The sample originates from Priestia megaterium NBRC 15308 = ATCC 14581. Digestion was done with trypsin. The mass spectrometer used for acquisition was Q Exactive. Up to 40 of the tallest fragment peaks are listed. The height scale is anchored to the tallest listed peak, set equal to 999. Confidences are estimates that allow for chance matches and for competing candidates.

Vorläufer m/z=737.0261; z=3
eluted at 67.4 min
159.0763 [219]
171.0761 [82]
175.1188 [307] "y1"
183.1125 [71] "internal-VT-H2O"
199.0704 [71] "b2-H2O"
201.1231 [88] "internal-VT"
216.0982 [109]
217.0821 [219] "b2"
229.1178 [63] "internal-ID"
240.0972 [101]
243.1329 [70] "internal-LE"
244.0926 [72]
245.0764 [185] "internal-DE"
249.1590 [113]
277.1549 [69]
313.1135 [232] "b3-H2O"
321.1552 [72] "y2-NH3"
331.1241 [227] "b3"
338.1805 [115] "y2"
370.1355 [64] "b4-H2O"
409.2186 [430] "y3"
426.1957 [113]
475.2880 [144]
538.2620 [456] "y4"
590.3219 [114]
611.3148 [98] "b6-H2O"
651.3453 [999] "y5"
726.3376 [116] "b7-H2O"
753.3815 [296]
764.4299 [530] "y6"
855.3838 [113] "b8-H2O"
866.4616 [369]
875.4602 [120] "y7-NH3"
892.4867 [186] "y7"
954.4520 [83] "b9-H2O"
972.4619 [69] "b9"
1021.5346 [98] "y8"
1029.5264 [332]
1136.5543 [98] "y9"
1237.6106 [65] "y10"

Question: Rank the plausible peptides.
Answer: ESNGKIDEVTDEQILEAYR (99%)